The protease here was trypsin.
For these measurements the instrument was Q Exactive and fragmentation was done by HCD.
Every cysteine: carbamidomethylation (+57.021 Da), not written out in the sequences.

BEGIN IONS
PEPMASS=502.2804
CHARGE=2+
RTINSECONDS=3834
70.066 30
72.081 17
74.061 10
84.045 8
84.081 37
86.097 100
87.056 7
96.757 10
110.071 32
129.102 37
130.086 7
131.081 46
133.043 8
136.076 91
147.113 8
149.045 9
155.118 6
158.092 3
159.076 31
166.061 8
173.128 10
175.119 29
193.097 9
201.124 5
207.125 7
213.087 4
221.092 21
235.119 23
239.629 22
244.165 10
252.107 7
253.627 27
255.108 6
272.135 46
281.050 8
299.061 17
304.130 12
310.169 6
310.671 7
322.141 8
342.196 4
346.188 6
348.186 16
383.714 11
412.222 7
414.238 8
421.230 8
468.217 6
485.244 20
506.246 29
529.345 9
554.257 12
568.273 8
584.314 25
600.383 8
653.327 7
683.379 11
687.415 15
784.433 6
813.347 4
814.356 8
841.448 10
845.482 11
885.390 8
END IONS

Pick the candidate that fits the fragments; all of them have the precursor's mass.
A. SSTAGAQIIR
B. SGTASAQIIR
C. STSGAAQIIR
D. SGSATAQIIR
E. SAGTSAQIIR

E
b and y ions with a match: 3 for A, 4 for B, 3 for C, 3 for D and 6 for E.

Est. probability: 0.99
Fragment matches: 74.061 = Imm-T, 84.045 = Imm-Q-NH3, 86.097 = Imm-L/I, 131.081 = a2+, 158.092 = y1-NH3+, 159.076 = b2+, 175.119 = y1+, 414.238 = y8-H2O++, 529.345 = y4+, 600.383 = y5+, 687.415 = y6+, 845.482 = y8+